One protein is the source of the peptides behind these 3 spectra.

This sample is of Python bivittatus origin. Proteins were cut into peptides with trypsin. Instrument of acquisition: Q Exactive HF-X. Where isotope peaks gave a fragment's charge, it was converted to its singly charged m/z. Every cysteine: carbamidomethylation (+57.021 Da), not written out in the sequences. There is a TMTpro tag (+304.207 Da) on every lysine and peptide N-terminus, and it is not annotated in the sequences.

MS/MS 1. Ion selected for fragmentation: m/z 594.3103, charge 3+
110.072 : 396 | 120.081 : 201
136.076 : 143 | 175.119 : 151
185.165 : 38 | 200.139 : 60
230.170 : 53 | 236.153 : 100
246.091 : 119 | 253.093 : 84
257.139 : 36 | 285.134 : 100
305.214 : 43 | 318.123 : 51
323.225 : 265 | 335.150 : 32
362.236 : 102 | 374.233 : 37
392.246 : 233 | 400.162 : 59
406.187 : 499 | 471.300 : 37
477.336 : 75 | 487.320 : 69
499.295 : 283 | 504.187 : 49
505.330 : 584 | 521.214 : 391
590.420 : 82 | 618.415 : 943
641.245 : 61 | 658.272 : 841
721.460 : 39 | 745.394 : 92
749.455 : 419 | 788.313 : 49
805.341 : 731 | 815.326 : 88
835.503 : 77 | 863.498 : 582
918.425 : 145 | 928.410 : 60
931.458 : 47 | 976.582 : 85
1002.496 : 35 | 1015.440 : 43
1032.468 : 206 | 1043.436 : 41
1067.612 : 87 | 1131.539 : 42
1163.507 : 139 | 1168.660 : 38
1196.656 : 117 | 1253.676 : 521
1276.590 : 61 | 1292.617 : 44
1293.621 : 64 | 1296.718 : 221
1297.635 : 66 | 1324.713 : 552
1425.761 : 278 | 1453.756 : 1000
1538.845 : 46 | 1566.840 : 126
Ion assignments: 110.072 imm. H | 120.081 imm. F | 175.119 y1+ | 246.091 internal MN | 253.093 internal HD | 257.139 internal FH-CO | 285.134 internal FH | 305.214 intact tag | 318.123 y2-NH3+ | 335.150 y2+ | 392.246 b1+ | 400.162 internal FHD | 406.187 y3+ | 477.336 a2+ | 487.320 b2-H2O+ | 504.187 y4-NH3+ | 505.330 b2+ | 521.214 y4+ | 590.420 a3+ | 618.415 b3+ | 641.245 y5-NH3+ | 658.272 y5+ | 721.460 a4+ | 749.455 b4+ | 788.313 y6-NH3+ | 805.341 y6+ | 835.503 a5+ | 863.498 b5+ | 918.425 y7+ | 976.582 b6+ | 1015.440 y8-NH3+ | 1032.468 y8+ | 1163.507 y9+ | 1276.590 y10+
Putative peptide: SLLMNIFHDACR
Match confidence: 99%

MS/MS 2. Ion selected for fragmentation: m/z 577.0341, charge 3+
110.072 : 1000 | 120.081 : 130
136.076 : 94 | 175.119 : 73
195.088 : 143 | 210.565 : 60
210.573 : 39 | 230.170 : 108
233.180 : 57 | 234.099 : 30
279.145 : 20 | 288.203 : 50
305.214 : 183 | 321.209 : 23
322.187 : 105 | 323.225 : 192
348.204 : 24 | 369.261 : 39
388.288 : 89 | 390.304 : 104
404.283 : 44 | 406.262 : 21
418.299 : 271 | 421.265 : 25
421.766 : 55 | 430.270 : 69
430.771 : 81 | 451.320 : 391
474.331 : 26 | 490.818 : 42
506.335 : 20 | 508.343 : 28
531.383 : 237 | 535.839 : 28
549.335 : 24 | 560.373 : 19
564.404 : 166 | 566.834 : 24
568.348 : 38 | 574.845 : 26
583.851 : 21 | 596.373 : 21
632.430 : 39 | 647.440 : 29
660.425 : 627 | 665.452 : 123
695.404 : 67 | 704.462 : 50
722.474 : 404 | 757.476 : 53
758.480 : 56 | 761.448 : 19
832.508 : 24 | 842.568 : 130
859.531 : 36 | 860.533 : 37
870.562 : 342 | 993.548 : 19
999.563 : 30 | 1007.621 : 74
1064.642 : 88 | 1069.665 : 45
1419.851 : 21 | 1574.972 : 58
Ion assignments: 110.072 imm. H | 195.088 internal HG | 305.214 intact tag | 348.204 internal PLH | 390.304 a1+ | 418.299 b1+ | 421.265 y5-H2O++ | 430.270 y5++ | 451.320 y1+ | 531.383 b2+ | 564.404 y2+ | 632.430 a3+ | 647.440 y3-H2O+ | 660.425 b3+ | 665.452 y3+ | 704.462 y4-H2O+ | 722.474 y4+ | 757.476 b4+ | 842.568 a5+ | 859.531 y5+ | 860.533 y5+ 13C | 870.562 b5+ | 1007.621 b6+ | 1064.642 b7+ | 1069.665 y7+
Putative peptide: LIEPLHGTLK
Match confidence: 99%

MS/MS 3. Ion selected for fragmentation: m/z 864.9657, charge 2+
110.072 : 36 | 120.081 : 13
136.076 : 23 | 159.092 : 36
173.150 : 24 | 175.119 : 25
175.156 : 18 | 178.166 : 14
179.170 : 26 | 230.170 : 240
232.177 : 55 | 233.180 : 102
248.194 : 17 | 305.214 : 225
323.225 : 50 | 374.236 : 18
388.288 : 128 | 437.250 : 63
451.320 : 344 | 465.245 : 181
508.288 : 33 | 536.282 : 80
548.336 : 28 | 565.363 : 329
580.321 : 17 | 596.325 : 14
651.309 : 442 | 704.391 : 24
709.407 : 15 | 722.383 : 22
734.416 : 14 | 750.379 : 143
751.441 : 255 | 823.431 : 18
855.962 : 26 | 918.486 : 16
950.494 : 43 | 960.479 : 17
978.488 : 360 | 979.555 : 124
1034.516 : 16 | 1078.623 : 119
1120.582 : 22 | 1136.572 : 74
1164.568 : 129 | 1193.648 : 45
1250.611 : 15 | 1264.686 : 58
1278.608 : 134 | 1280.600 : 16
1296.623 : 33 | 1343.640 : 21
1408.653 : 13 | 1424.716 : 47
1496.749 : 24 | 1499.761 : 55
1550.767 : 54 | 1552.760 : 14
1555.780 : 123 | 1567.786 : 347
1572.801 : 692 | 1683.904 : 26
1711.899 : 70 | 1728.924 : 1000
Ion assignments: 159.092 imm. W | 305.214 intact tag | 437.250 a1+ | 451.320 y1+ | 465.245 b1+ | 508.288 a2+ | 536.282 b2+ | 548.336 y2-NH3+ | 565.363 y2+ | 651.309 b3+ | 722.383 a4+ | 734.416 y3-NH3+ | 750.379 b4+ | 751.441 y3+ | 855.962 precursor-H2O++ | 950.494 a6+ | 960.479 b6-H2O+ | 978.488 b6+ | 979.555 y5+ | 1078.623 y6+ | 1136.572 a7+ | 1164.568 b7+ | 1193.648 y7+ | 1250.611 a8+ | 1264.686 y8+ | 1278.608 b8+ | 1728.924 precursor+
Putative peptide: CADVDLWNK
Match confidence: 99%

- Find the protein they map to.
  Leucine-rich PPR motif-containing protein, mitochondrial (LRPPRC, A0A9F2NB06).

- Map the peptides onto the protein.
  SLLMNIFHDACR (100-111), CADVDLWNK (552-560), LIEPLHGTLK (1146-1155).

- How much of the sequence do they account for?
  2% coverage, from 31 of 1377 residues.